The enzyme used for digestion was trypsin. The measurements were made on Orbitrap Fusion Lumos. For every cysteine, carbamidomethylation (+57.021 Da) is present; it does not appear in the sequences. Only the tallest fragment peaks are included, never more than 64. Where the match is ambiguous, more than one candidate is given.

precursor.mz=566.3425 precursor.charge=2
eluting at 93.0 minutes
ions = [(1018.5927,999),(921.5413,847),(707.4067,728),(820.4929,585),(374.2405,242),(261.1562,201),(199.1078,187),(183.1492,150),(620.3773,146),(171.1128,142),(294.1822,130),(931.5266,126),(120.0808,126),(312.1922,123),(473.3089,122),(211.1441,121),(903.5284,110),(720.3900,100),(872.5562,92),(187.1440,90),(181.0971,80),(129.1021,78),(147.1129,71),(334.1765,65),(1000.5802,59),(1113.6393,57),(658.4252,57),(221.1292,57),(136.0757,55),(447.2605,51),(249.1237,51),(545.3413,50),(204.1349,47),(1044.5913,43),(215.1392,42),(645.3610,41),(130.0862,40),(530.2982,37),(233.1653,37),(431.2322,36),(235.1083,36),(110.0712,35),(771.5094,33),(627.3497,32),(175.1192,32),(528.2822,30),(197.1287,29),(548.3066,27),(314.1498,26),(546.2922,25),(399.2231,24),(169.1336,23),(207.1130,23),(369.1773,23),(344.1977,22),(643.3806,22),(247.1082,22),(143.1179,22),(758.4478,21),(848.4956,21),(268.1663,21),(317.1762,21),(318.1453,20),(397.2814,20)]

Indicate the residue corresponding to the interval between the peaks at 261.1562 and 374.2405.
Subtraction gives 113.0843, which matches the residue mass of leucine or isoleucine (L/I) (113.0841).

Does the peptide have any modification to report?
None to report.

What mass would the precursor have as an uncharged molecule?
(m/z − 1.00728) × 2 = 1130.670 Da.

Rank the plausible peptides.
1. LPTISFVLGGK: near certain

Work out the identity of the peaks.
120.0808 is imm(F), 129.1021 is y(1)-H2O, 130.0862 is y(1)-NH3, 143.1179 is internal LG-CO, 147.1129 is y(1), 171.1128 is internal LG, 181.0971 is internal PT-H2O, 183.1492 is a(2), 187.1440 is internal TI-CO, 197.1287 is internal TI-H2O, 199.1078 is internal PT, 204.1349 is y(2), 207.1130 is internal SF-CO, 211.1441 is b(2), 215.1392 is internal TI, 235.1083 is internal SF, 261.1562 is y(3), 294.1822 is b(3)-H2O, 312.1922 is b(3), 334.1765 is internal SFV, 374.2405 is y(4), 399.2231 is internal PTIS, 447.2605 is internal ISFV, 473.3089 is y(5), 546.2922 is internal PTISF, 620.3773 is y(6), 645.3610 is internal PTISFV, 707.4067 is y(7), 758.4478 is b(7), 820.4929 is y(8), 903.5284 is y(9)-H2O, 921.5413 is y(9), 1000.5802 is y(10)-H2O, 1018.5927 is y(10)

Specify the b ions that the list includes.
b2, b3 and b7.

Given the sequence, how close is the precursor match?
Calculated m/z 566.3422 implies an error of +0.4 ppm.

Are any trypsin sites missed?
No.

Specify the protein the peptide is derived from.
Peptidase A1 domain-containing protein (g.33606, A0A1B6GQU6, Cuerna arida), residues 312 to 322.